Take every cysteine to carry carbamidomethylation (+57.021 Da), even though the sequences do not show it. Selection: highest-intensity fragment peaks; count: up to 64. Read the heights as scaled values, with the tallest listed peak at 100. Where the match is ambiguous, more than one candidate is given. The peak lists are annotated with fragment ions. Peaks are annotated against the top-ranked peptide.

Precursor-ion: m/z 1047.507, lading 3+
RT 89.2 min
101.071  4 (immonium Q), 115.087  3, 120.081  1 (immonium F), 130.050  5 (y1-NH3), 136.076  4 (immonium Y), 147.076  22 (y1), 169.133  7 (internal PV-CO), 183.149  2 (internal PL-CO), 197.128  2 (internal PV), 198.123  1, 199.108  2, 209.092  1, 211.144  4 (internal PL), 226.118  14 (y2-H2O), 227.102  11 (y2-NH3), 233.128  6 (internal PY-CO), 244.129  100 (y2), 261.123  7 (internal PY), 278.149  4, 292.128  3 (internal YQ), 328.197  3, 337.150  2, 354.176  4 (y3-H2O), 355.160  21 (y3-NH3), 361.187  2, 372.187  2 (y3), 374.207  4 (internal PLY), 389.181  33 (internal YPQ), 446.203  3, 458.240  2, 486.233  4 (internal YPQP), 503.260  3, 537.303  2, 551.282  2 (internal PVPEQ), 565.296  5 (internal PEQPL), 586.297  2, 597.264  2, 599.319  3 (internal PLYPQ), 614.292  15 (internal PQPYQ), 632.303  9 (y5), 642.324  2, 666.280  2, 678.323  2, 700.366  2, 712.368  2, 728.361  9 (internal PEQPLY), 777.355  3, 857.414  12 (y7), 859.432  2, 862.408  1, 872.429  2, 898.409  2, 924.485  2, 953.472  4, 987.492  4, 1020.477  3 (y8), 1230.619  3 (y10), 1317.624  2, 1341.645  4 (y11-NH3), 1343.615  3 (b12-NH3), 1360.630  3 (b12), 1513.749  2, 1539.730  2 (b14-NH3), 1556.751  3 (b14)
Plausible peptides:
- IGRFGYGYGPYQ[+0.9840]PVPEQPLYPQPYQPQ - high, 85%
PTMs: deamidation on Q12; Calculated monoisotopic mass: 3139.5080 Da; Explained intensity: 83%; Bond coverage: 9 of 26; Source protein: Statherin (STATH, P02808); Location: 30-56; Taxon: Homo sapiens; Residues whose order the peaks leave open: I1-Q12, P13-V14, P15-Q17, P18-L19, P21-Q22, P23-Y24

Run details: Origin (species): Homo sapiens. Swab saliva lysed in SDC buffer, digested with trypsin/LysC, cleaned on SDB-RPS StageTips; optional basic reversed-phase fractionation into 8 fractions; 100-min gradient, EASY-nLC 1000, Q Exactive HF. Acquired with HCD fragmentation.